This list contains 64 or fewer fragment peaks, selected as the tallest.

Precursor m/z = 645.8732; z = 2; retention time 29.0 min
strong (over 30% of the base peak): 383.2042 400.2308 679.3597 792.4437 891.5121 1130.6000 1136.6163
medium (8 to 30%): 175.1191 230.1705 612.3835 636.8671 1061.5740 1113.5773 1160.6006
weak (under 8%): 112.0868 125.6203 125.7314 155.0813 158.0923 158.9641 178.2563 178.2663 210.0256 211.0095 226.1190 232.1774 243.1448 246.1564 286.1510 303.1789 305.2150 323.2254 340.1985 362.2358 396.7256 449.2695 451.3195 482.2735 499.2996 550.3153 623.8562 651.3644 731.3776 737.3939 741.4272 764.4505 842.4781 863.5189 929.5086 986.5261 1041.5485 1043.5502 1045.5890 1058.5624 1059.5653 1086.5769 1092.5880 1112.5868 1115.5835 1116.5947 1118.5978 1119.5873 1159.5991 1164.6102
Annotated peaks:
175.1191 → y1
246.1564 → y2
303.1789 → y3
400.2308 → y4
499.2996 → y5
612.3835 → y6
741.4272 → y7
842.4781 → y8
929.5086 → y9
362.2358 → b1
449.2695 → b2
550.3153 → b3
679.3597 → b4
792.4437 → b5
891.5121 → b6
1045.5890 → b8
158.0923 → y1-NH3
286.1510 → y3-NH3
383.2042 → y4-NH3
482.2735 → y5-NH3
651.3644 → a4
764.4505 → a5
863.5189 → a6
636.8671 → parent-H2O^2
155.0813 → internal PG
226.1190 → internal PGA
112.0868 → Imm-R-NH3
305.2150 → intact tag
Peptide matches: {"[+304.2071]-GSTELVPGAR": "firm"}
Modifications: a TMTpro tag on the N-terminus
Formula: C49[13C]7H96N14[15N]2O18
Matched intensity: 46%
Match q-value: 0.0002
Order not shown by the fragments: none

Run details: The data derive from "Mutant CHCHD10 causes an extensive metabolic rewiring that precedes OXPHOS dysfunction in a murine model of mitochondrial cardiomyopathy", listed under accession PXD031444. The sample was prepared from Mus musculus. Proteins were subjected to digestion with trypsin. Peptides were fragmented with HCD and the spectra were recorded on Orbitrap Fusion Lumos.